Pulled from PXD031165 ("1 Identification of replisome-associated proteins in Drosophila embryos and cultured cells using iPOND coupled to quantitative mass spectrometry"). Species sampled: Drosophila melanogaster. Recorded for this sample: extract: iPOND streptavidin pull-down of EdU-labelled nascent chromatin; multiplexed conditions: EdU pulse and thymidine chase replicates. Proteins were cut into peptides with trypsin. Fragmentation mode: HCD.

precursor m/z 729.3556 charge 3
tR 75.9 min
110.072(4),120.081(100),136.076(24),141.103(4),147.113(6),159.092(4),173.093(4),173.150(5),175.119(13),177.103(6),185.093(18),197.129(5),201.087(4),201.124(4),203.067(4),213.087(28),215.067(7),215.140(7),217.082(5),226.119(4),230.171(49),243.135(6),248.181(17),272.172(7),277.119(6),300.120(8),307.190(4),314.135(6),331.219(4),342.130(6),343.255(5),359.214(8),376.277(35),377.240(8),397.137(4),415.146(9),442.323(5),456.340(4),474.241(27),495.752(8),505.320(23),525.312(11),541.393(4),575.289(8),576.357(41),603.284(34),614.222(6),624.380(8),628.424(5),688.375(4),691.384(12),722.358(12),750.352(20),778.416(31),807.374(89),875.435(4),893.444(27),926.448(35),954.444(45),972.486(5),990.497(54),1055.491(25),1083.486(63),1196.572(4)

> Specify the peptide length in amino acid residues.
It contains 15 residues.

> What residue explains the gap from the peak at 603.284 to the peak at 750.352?
A gap of 147.068 fits phenylalanine (F), residue mass 147.068.

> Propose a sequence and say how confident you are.
(+229.16)-EDEFGFEIPDSDAEK(+229.16) (0.99)

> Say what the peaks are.
mz,ion
120.081,imm. F
173.093,internal AE-CO
185.093,internal PD-CO
201.087,internal AE
203.067,internal DS
213.087,internal PD
215.140,internal EI-CO
230.171,whole tag
243.135,internal EI
277.119,internal EF
300.120,internal PDS
331.219,a1
359.214,b1
376.277,y1
415.146,internal PDSD
474.241,b2
495.752,y7++
505.320,y2
575.289,a3
576.357,y3
603.284,b3
691.384,y4
722.358,a4
750.352,b4
778.416,y5
807.374,b5
875.435,y6-H2O
893.444,y6
926.448,a6
954.444,b6
972.486,y7-H2O
990.497,y7
1055.491,a7
1083.486,b7
1196.572,b8

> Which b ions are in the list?
b1, b2, b3, b4, b5, b6, b7 and b8.

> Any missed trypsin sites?
Zero missed sites.

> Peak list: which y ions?
y1, y2, y3, y4, y5, y6 and y7.

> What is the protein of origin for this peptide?
Acyl carrier protein, mitochondrial (ND-ACP, Q94519), residues 119 to 133 (shared; other genes: 2).